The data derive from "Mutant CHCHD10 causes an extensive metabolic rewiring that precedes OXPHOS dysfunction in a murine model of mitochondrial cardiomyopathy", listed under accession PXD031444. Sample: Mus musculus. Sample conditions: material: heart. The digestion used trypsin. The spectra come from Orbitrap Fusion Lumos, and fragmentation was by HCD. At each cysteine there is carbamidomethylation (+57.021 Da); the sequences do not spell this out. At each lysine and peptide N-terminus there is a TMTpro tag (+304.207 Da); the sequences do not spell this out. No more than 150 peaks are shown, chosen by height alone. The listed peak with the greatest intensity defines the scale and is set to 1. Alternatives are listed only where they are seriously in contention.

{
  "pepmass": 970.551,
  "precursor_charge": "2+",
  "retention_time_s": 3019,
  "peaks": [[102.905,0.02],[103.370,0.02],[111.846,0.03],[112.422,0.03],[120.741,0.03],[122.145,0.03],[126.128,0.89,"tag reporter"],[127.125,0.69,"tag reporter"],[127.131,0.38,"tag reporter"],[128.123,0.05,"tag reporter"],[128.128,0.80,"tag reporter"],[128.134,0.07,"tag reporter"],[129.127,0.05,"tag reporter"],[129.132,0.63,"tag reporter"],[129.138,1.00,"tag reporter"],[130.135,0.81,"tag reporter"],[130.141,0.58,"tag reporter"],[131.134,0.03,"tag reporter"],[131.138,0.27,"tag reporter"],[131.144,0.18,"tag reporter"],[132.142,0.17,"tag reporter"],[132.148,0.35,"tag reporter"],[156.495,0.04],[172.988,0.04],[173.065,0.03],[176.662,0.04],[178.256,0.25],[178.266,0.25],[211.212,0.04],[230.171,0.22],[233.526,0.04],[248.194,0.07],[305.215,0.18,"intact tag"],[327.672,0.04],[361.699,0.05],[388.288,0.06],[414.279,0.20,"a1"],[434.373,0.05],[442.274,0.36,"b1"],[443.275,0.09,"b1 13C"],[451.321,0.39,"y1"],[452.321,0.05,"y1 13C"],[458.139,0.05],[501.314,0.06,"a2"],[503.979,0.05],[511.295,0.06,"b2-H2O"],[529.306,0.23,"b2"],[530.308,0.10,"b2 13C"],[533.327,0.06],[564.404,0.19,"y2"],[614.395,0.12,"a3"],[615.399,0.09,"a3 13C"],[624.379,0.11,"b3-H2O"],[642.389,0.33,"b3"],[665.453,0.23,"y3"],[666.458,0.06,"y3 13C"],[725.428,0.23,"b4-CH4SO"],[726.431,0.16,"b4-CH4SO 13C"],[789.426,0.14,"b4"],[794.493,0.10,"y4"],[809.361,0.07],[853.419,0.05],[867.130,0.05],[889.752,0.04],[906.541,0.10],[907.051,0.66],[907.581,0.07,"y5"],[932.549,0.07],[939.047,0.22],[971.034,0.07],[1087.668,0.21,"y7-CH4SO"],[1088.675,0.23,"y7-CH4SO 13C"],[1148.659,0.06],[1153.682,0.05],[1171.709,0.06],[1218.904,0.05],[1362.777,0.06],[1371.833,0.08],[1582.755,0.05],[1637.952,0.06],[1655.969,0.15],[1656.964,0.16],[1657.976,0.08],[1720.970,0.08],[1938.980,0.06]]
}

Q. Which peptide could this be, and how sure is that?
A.
1. HSLM[Oxidation]PM[Oxidation]LETLK - 99%

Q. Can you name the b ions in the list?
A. b1, b2, b3 and b4.

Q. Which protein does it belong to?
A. Apolipoprotein A-I (Apoa1, Q00623), residues 237 to 247.